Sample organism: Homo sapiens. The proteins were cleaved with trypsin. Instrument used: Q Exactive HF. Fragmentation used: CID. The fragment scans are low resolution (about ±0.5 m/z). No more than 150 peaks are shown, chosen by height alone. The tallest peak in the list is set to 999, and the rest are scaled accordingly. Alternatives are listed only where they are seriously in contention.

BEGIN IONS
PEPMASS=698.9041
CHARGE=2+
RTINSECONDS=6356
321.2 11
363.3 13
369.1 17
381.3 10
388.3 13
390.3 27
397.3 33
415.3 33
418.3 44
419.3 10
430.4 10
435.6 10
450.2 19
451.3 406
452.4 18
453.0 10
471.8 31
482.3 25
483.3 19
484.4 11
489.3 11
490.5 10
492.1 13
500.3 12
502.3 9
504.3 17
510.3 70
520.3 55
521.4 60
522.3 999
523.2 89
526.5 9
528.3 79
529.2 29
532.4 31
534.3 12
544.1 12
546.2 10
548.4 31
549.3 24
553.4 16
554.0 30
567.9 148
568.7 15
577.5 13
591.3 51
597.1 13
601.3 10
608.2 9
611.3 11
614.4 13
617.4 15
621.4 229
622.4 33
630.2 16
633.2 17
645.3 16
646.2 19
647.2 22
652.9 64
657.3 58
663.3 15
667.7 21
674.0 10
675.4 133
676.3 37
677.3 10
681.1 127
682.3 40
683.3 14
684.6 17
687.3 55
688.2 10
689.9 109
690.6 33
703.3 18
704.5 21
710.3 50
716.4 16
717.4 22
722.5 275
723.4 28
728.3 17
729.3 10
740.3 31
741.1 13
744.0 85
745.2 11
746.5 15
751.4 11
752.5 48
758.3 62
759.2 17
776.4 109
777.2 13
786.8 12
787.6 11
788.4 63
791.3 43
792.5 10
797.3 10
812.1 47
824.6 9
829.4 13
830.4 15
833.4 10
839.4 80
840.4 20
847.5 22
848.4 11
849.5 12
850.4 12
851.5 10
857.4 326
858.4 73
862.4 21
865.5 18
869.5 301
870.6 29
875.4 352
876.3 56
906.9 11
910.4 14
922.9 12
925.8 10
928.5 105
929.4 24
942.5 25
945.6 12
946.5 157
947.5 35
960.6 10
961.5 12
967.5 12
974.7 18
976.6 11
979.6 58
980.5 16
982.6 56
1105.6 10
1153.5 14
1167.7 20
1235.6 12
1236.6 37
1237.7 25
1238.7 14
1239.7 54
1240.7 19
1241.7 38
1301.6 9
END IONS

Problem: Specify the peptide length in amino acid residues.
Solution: 10 residues long.

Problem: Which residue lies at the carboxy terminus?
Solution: Residue: lysine (K).

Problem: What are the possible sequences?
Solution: EGDLLFTVAK[TMTpro]
Conf.: 99%
Next best: none

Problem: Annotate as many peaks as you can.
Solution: 451.3: y1 | 522.3: y2 | 621.4: y3 | 722.5: y4 | 869.5: y5 | 982.6: y6 | 548.4: y7²⁺ | 415.3: b4 | 528.3: b5 | 675.4: b6 | 776.4: b7 | 875.4: b8 | 946.5: b9 | 704.5: y4-H2O | 397.3: b4-H2O | 510.3: b5-H2O | 657.3: b6-H2O | 758.3: b7-H2O | 857.4: b8-H2O | 928.5: b9-H2O | 689.9: precursor-H2O²⁺ | 452.4: y1 M+1 | 523.2: y2 M+1 | 529.2: b5 M+1 | 622.4: y3 M+1 | 676.3: b6 M+1 | 723.4: y4 M+1 | 759.2: b7-H2O M+1 | 777.2: b7 M+1 | 858.4: b8-H2O M+1 | 870.6: y5 M+1 | 876.3: b8 M+1 | 929.4: b9-H2O M+1 | 947.5: b9 M+1

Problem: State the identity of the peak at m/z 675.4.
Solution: At m/z 675.4 the ion is b6, which denotes the first 6 residues (EGDLLF), charge 1+.

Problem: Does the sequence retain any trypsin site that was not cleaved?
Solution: Zero missed sites.

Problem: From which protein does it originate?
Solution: Eukaryotic translation initiation factor 3 subunit I (EIF3I, Q13347), residues 21 to 30.